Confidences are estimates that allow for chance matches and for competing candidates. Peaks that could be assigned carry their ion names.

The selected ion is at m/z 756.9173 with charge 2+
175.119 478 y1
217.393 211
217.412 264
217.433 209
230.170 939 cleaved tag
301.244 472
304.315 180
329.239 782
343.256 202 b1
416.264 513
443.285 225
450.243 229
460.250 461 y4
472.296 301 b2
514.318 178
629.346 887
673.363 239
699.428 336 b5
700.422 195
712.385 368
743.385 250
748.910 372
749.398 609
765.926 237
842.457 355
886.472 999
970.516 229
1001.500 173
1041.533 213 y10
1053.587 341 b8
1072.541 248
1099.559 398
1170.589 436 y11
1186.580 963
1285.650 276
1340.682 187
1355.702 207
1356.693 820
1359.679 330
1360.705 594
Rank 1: (tmt)-LEGGLPQEPTSR
P(correct): 90%
Modifications: a TMT 6/10/11-plex tag on the N-terminus | Theoretical neutral mass: 1511.8147 Da | Mass error: +3.6 ppm | Share of listed intensity explained: 23% | Source protein: Alpha-adducin (Add1, Q63028) | Position in protein: 618-629 | Taxon: Rattus norvegicus | Measured neutral mass: 1511.820 Da | Order not fixed by the main ion series: G3-L5, P6-E8, P9-S11
Probably co-isolated: (tmt)-VNADNVGAEALGR (2+), giving 416.264 [y4] | 443.285 [b2] | 514.318 [b3] | 629.346 [b4] | 673.363 [y7] | 743.385 [b5] | 842.457 [b6] | 886.472 [y9] | 970.516 [b8] | 1001.500 [y10] | 1072.541 [y11] | 1099.559 [b9] | 1186.580 [y12]

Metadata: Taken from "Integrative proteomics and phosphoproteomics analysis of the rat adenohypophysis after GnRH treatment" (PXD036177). Source organism: Rattus norvegicus. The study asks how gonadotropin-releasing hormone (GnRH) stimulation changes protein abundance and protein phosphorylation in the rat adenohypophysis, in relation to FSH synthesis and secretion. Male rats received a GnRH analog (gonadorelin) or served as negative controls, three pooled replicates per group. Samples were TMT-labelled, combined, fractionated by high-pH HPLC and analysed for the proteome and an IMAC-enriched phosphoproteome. Conditions of this sample: material: adenohypophysis; multiplexed conditions: negative control and GnRH (gonadorelin) treated. Proteins were digested with trypsin. Instrument: Q Exactive HF, HCD.